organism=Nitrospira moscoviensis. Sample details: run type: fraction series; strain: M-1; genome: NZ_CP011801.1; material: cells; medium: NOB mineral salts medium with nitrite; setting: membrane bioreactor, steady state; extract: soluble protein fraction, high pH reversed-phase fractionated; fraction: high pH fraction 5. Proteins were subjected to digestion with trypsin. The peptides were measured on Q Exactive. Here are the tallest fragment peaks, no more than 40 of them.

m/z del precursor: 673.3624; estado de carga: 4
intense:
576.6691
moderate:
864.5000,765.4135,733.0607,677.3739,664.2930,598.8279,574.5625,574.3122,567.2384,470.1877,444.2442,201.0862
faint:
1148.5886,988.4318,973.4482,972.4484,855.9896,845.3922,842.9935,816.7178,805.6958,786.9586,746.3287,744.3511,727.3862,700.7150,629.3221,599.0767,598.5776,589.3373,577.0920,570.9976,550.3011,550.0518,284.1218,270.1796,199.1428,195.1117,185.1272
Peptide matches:
#1 AEVPPPADADPSPLRPLAPAATPQRR - 60%
Peak identities: 185.13 (internal-LA), 195.11 (internal-PP), 201.09 (b2), 284.12 (internal-PAD), 470.19 (internal-PADAD), 567.24 (internal-PPADAD), 576.67 (y16³⁺), 589.34 (y11²⁺), 598.58 (y23⁴⁺), 598.83 (y23⁴⁺+i), 599.08 (y23⁴⁺+2i), 700.72 (y20³⁺), 733.06 (y21³⁺), 765.41 (y22³⁺), 855.99 (y16-NH3²⁺), 864.50 (y16²⁺)